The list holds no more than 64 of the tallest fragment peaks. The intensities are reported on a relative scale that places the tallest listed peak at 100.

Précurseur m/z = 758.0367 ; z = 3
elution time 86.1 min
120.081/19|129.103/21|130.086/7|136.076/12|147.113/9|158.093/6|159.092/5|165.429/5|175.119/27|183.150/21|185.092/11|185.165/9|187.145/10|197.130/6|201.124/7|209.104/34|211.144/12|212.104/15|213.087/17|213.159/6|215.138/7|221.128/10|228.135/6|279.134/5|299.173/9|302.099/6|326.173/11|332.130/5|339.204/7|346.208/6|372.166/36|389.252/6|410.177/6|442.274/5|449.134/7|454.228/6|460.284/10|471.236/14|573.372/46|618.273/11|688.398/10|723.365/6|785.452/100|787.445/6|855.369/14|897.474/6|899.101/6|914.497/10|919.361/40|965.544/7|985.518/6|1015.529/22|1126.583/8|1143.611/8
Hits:
* AHYVM[Oxidation]GEDPLQTEPDLATIR 0.99
Mods: oxidation on M5 | Chemical formula: C98H154N26O34S | Precursor mass error: +1.8 ppm | Explained intensity: 76% | Cleavages seen: 14 of 19 | Stretches of unproven order: A1-H2, G6-D8, P9-L10, T18-I19
Peak labels: imm(Y) (136.076); y1-17 (158.093); y1 (175.119); internal-PL-28 (183.150); internal-DP-28 (185.092); internal-TI-28 (187.145); internal-TI-18 (197.130); b2 (209.104); internal-PL (211.144); internal-DP (213.087); internal-TI (215.138); internal-GED (302.099); internal-DPL (326.173); internal-PLQ (339.204); b3 (372.166); y3 (389.252); internal-YVM[Oxidation] (410.177); y4-18 (442.274); internal-M[Oxidation]GED (449.134); internal-DPLQ (454.228); y4 (460.284); b4 (471.236); y5 (573.372); b5 (618.273); y6 (688.398); y7 (785.452); b8-64 (855.369); y8-17 (897.474); y8 (914.497); b8 (919.361); y9 (1015.529); y10-17 (1126.583); y10 (1143.611)

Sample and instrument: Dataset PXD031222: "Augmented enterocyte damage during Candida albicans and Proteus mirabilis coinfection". Organisms in this study: Candida albicans and Proteus mirabilis HI4320. Protease used: trypsin. The instrument was Q Exactive HF.